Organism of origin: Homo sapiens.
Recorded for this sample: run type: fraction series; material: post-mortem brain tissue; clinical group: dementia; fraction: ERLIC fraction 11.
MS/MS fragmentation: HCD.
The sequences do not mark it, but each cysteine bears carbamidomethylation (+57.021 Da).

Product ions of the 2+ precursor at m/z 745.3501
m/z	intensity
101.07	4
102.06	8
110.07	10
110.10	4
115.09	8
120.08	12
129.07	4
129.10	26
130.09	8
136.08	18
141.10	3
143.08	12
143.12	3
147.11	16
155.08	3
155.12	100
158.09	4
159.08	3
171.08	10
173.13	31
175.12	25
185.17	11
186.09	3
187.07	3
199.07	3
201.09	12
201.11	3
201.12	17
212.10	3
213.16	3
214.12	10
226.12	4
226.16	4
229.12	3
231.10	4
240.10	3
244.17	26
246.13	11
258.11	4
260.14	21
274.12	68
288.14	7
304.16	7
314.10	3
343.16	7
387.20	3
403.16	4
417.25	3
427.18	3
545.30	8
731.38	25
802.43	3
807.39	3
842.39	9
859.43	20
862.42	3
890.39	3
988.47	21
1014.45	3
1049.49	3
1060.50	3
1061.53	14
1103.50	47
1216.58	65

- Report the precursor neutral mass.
  1488.686 Da; that is (m/z − 1.00728) times 2.

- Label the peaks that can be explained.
  175.12 y(1) | 304.16 y(2) | 417.25 y(3) | 545.30 y(4) | 731.38 y(6) | 859.43 y(7) | 988.47 y(8) | 1103.50 y(9) | 1216.58 y(10) | 143.08 b(1) | 274.12 b(2) | 387.20 b(3) | 158.09 y(1)-NH3 | 842.39 y(7)-NH3 | 115.09 a(1) | 246.13 a(2) | 159.08 int GE-CO | 186.09 int QG | 187.07 int GE | 201.12 int LD-CO | 229.12 int LD | 240.10 int EQ-H2O | 258.11 int EQ | 101.07 imm(Q) | 102.06 imm(E)

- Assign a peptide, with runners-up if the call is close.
  (+43.01)-VMLDEQGEQLER (very high, 99%)